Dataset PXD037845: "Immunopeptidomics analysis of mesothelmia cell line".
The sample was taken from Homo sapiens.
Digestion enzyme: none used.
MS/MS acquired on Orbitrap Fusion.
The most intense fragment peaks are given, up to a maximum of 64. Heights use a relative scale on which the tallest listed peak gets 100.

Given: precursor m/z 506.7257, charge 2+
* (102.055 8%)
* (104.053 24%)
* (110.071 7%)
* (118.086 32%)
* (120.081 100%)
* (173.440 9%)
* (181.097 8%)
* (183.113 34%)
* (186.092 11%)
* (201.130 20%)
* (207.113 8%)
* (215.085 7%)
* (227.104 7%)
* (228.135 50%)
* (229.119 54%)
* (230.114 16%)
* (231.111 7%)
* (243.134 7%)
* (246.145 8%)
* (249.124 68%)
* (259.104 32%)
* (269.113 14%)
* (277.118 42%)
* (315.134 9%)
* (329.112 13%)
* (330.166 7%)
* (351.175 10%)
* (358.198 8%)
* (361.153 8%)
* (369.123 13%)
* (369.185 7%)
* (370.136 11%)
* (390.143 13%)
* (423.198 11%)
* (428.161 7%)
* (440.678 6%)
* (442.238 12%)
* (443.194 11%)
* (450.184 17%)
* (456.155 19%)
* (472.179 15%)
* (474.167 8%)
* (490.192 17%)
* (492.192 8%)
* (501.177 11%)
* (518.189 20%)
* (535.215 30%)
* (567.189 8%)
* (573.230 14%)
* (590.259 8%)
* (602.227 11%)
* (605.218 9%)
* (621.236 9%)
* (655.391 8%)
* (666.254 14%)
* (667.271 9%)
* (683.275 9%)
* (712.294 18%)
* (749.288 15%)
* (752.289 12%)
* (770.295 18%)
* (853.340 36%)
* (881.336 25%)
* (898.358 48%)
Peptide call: FESGNMTQV
Estimated confidence: very high
Modified residues: none | Elemental formula: C42H65N11O16S | Monoisotopic mass: 1011.4331 Da | Precursor mass error: +3.7 ppm | Bonds covered: 5 of 8 | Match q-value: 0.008 | Protein match: Calponin-2 (CNN2, Q99439) | Position in protein: 112-120 | Neutral mass: 1011.437 Da | Order not fixed by the main ion series: F1-E2, S3-N5
Fragment annotation:
* (102.055 8%) "imm E"
* (104.053 24%) "imm M"
* (110.071 7%) "n/a"
* (118.086 32%) "y1"
* (120.081 100%) "imm F"
* (173.440 9%) "n/a"
* (181.097 8%) "n/a"
* (183.113 34%) "n/a"
* (186.092 11%) "n/a"
* (201.130 20%) "n/a"
* (207.113 8%) "n/a"
* (215.085 7%) "n/a"
* (227.104 7%) "n/a"
* (228.135 50%) "y2-H2O"
* (229.119 54%) "y2-NH3"
* (230.114 16%) "n/a"
* (231.111 7%) "n/a"
* (243.134 7%) "n/a"
* (246.145 8%) "y2"
* (249.124 68%) "a2"
* (259.104 32%) "int. SGN"
* (269.113 14%) "n/a"
* (277.118 42%) "b2"
* (315.134 9%) "n/a"
* (329.112 13%) "n/a"
* (330.166 7%) "y3-NH3"
* (351.175 10%) "n/a"
* (358.198 8%) "n/a"
* (361.153 8%) "int. MTQ"
* (369.123 13%) "n/a"
* (369.185 7%) "n/a"
* (370.136 11%) "n/a"
* (390.143 13%) "int. SGNM"
* (423.198 11%) "n/a"
* (428.161 7%) "n/a"
* (440.678 6%) "n/a"
* (442.238 12%) "n/a"
* (443.194 11%) "n/a"
* (450.184 17%) "n/a"
* (456.155 19%) "n/a"
* (472.179 15%) "n/a"
* (474.167 8%) "n/a"
* (490.192 17%) "n/a"
* (492.192 8%) "n/a"
* (501.177 11%) "n/a"
* (518.189 20%) "b5-NH3"
* (535.215 30%) "b5"
* (567.189 8%) "n/a"
* (573.230 14%) "n/a"
* (590.259 8%) "n/a"
* (602.227 11%) "n/a"
* (605.218 9%) "n/a"
* (621.236 9%) "n/a"
* (655.391 8%) "n/a"
* (666.254 14%) "b6"
* (667.271 9%) "n/a"
* (683.275 9%) "n/a"
* (712.294 18%) "n/a"
* (749.288 15%) "b7-H2O"
* (752.289 12%) "n/a"
* (770.295 18%) "n/a"
* (853.340 36%) "n/a"
* (881.336 25%) "n/a"
* (898.358 48%) "n/a"